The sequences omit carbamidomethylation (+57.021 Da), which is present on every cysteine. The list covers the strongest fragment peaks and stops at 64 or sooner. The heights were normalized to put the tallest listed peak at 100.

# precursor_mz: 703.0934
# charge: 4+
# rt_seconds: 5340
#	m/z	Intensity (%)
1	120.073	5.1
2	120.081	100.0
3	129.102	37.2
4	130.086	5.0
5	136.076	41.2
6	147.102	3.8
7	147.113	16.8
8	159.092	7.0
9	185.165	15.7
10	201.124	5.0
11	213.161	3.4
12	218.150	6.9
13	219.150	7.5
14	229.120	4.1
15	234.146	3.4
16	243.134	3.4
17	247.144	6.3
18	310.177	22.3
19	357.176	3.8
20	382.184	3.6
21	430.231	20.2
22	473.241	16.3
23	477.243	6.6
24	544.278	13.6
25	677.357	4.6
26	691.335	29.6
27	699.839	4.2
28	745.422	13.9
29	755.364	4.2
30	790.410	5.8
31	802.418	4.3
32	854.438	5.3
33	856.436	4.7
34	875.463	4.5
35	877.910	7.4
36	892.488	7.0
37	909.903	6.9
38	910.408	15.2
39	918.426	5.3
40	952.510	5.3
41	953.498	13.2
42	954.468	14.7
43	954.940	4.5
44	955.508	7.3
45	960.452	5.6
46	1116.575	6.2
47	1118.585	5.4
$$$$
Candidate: IKDLQFFVGESM(ox)HDDGALVFAYYK (highly likely)
Chemical formula: C131H189N29O38S
Explained intensity: 70%
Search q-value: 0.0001
Source protein: Translationally-controlled tumor protein homolog (TCTP, Q6DUX3)
Protein positions: 125-148
Protein's organism: Solanum lycopersicum
Neutral mass: 2808.344 Da
Annotated peaks: Imm-F at 120.081; y1-18 at 129.102; y1-17 at 130.086; Imm-Y at 136.076; y1 at 147.113; LV-28 internal at 185.165; DL-28 internal at 201.124; LV internal at 213.161; FV-28 internal at 219.150; DL internal at 229.120; FV internal at 247.144; y2 at 310.177; DLQ internal at 357.176; y3 at 473.241; y4 at 544.278; y5 at 691.335; y12^2 at 699.839; b6 at 745.422; y6 at 790.410; b7-17 at 875.463; y16-64^2 at 877.910; b7 at 892.488; y16^2 at 909.903; b16^2 at 918.426

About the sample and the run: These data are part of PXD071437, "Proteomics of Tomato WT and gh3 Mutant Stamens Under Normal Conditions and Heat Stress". The sample was taken from Solanum lycopersicum. Conditions of this sample: strain: Micro-Tom; material: stamens from 10 mm floral buds. Proteins were digested with trypsin. Acquisition was done on Q Exactive.